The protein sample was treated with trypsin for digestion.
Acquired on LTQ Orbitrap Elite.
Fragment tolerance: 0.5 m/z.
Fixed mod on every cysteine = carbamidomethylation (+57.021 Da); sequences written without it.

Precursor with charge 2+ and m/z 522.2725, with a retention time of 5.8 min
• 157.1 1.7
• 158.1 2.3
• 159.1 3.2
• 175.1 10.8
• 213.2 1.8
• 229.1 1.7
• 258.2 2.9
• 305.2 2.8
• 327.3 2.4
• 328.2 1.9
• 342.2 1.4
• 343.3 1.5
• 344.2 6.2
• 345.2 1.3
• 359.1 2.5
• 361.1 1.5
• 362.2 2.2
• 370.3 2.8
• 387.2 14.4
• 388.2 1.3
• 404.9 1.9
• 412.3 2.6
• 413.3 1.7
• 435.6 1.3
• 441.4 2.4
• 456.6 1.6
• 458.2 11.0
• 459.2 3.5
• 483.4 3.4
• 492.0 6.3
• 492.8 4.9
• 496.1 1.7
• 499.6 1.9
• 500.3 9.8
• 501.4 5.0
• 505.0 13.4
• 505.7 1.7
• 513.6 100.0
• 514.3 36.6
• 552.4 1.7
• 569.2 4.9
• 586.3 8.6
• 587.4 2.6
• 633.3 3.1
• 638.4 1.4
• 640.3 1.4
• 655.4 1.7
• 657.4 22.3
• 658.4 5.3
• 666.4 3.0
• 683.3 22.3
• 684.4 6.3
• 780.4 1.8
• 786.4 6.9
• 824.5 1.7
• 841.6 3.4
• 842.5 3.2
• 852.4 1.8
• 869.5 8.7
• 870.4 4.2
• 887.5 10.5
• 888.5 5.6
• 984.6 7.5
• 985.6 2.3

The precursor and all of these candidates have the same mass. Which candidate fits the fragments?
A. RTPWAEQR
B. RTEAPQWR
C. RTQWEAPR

It's B: RTEAPQWR. Tally of matched b and y ions: 7 for A, 14 for B and 8 for C.

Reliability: high
Peak labels:
ion	m/z
y1-NH3	158.1
imm. W	159.1
y1	175.1
b2	258.2
y2-NH3	344.2
a3	359.1
b3-NH3	370.3
b3	387.2
b3 M+1	388.2
b4	458.2
b4 M+1	459.2
precursor-H2O++	513.6
y4-NH3	569.2
y4	586.3
y4 M+1	587.4
y5	657.4
y5 M+1	658.4
b6-NH3	666.4
b6	683.3
b6 M+1	684.4
y6	786.4
b7	869.5
y7	887.5
y7 M+1	888.5